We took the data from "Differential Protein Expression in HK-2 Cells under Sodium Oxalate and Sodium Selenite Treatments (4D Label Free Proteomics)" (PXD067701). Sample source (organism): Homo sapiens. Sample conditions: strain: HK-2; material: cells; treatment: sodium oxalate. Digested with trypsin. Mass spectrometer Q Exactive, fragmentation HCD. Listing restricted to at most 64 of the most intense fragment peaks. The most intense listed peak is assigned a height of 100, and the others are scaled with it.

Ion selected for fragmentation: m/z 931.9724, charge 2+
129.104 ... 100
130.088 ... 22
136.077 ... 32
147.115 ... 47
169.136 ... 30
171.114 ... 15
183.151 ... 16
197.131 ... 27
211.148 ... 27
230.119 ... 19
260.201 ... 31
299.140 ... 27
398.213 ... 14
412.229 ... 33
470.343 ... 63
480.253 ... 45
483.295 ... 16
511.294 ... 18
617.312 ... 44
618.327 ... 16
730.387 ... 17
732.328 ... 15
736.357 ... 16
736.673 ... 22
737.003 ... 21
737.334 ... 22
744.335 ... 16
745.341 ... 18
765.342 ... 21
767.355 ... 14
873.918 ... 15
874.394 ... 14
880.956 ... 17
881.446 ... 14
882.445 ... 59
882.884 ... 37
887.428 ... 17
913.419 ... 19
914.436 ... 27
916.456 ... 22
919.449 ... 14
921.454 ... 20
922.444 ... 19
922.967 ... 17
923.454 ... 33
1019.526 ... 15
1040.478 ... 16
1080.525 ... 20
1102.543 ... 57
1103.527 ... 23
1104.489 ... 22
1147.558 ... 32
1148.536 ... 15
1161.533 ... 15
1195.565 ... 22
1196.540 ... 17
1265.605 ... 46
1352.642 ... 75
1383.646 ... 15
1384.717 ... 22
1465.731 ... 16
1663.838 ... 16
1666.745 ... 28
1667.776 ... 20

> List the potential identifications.
VPSNLSYGEWLHGFEK (firm, 99%)

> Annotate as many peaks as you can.
y1 +K 147.115, y4 +GFE 480.253, y5 +H 617.312, y6 +L 730.387, y9 +GEW 1102.543, y10 +Y 1265.605, y11 +S 1352.642, y12 +L 1465.731, y15^2+ +PSN 882.445, b2 +VP 197.131, b4 +SN 398.213, b5 +L 511.294, y1-H2O 129.104, y1-NH3 130.088, y15-NH3^2+ 873.918, a2 169.136, a5 483.295, prec-H2O^2+ 922.967, prec-NH3^2+ 923.454, int PSN 299.140, imm. Y 136.077

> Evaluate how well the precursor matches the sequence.
The calculated m/z equals 931.9572; accordingly, the error equals +16.3 ppm.

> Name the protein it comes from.
Kinectin (KTN1, Q86UP2), residues 1085 to 1100.